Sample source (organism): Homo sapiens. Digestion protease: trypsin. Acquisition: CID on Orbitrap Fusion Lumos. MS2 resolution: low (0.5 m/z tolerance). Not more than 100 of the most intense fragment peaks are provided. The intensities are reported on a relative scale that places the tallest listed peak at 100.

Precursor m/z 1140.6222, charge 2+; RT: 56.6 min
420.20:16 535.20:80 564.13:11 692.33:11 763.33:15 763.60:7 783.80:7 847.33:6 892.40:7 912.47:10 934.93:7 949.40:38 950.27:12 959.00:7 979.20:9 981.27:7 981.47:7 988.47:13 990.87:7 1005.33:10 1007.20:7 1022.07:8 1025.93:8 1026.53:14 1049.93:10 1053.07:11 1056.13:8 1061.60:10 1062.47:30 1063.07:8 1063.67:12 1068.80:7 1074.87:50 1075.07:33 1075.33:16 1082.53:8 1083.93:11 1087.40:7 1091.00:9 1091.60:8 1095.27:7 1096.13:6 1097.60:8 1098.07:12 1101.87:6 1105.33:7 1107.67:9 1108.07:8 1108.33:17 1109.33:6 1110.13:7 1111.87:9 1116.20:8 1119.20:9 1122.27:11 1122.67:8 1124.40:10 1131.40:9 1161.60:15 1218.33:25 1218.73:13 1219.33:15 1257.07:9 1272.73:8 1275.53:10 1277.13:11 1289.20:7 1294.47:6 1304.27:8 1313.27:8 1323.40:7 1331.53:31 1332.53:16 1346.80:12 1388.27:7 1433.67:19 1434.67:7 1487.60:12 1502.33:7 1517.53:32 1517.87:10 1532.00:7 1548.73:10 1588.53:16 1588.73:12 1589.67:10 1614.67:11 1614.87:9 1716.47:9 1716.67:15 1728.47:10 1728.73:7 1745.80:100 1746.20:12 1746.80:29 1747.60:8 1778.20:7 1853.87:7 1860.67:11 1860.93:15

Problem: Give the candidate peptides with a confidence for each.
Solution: [TMTpro]-DDPSQSANVLGEAQK[TMTpro]L [secure]

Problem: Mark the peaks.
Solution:
  420.20 b1
  535.20 b2
  564.13 y2
  692.33 y3
  763.33 y4
  847.33 b5
  892.40 y5
  949.40 y6
  950.27 y6 isotope
  1005.33 b7
  1062.47 y7
  1074.87 b15++
  1131.40 prec-H2O++
  1161.60 y8
  1218.33 b9
  1275.53 y9
  1331.53 b10
  1332.53 b10 isotope
  1433.67 y11
  1434.67 y11 isotope
  1517.53 b12
  1588.53 b13
  1716.67 b14
  1728.73 y14-NH3
  1745.80 y14
  1860.93 y15